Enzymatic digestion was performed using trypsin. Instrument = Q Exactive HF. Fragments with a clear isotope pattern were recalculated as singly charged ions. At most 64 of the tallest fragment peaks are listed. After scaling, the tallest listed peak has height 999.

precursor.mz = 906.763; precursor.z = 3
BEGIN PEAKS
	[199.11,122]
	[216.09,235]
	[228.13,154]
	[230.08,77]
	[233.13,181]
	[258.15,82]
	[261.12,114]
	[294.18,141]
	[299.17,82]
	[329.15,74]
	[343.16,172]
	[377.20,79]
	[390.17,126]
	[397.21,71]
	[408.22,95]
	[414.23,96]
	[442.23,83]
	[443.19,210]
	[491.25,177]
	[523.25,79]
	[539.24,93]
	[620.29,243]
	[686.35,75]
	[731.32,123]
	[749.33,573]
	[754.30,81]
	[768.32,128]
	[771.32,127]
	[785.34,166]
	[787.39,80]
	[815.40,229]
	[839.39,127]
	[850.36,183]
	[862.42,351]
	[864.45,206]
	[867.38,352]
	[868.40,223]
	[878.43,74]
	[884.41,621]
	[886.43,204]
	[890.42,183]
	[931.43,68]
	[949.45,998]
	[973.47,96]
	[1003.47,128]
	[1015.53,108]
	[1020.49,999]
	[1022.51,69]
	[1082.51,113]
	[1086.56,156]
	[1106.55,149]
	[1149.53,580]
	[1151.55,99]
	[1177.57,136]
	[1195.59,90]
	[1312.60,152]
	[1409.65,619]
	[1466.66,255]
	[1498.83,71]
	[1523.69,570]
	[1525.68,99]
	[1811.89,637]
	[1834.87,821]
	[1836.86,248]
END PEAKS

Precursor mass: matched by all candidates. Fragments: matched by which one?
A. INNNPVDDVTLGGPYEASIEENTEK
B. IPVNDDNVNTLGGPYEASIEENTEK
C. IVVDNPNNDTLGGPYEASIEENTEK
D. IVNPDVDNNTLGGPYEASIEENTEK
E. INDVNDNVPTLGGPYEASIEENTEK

INDVNDNVPTLGGPYEASIEENTEK, candidate E.

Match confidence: very high, 99%
Assignments: int PT (199.11); b2+ (228.13); int ND (230.08); int PY-CO (233.13); y2-H2O+ (258.15); int PY (261.12); int NDV (329.15); b3+ (343.16); y3+ (377.20); int PYE (390.17); a4+ (414.23); b4+ (442.23); int NDVN (443.19); y4+ (491.25); b5-NH3+ (539.24); y5+ (620.29); y6-H2O+ (731.32); y6+ (749.33); b7-NH3+ (768.32); b7+ (785.34); y7+ (862.42); b8-NH3+ (867.38); b8+ (884.41); y8-H2O+ (931.43); y8+ (949.45); y9-NH3+ (1003.47); y9+ (1020.49); b10+ (1082.51); y10+ (1149.53); b11-H2O+ (1177.57); b11+ (1195.59); y11+ (1312.60); y12+ (1409.65); y13+ (1466.66); y14+ (1523.69); y17+ (1834.87)